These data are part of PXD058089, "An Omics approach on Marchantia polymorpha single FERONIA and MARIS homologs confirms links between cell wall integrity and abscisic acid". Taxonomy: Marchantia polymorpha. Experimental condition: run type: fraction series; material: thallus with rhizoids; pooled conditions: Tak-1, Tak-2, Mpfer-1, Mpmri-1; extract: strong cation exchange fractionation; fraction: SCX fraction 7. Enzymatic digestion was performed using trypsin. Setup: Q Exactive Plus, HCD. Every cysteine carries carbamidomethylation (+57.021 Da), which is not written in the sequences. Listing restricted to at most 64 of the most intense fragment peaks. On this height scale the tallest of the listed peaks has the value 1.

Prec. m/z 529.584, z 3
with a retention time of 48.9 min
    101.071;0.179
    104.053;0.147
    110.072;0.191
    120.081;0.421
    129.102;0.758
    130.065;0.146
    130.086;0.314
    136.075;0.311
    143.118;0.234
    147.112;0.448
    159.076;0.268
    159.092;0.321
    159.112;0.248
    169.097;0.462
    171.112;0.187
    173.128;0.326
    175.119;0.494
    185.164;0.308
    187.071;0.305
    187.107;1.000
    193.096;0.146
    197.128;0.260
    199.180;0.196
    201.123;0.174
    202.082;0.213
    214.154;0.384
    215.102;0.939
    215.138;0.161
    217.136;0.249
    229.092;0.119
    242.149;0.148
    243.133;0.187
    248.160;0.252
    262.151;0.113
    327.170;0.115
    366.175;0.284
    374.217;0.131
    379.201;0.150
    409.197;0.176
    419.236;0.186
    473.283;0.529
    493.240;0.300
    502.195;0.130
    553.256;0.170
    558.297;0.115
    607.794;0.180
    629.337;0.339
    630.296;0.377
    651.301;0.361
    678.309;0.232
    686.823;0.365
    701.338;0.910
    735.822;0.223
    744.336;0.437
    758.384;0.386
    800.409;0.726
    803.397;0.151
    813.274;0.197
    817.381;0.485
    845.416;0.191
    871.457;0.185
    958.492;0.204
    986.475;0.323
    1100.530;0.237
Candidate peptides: {"VDASNNWVAHNMTK": 0.99}
Formula: C67H103N21O22S
Calculated mass: 1585.7307 Da
Matched intensity: 54%
Cleavages seen: 13 of 13
Measured neutral mass: 1585.730 Da
Order taken from the database: none
Fragment ions:
m/z 104.053: M immonium
m/z 110.072: H immonium
m/z 129.102: y1-H2O
m/z 130.086: y1-NH3
m/z 143.118: internal VA-CO
m/z 147.112: y1
m/z 159.076: internal AS
m/z 159.092: W immonium
m/z 171.112: internal VA
m/z 187.071: internal DA
m/z 187.107: a2
m/z 202.082: internal SN
m/z 215.102: b2
m/z 229.092: internal NN
m/z 248.160: y2
m/z 379.201: y3
m/z 493.240: y4
m/z 607.794: y10 2+
m/z 630.296: y5
m/z 651.301: y11 2+
m/z 678.309: y12-NH3 2+
m/z 686.823: y12 2+
m/z 701.338: y6
m/z 735.822: y13-NH3 2+
m/z 744.336: y13 2+
m/z 800.409: y7
m/z 986.475: y8
m/z 1100.530: y9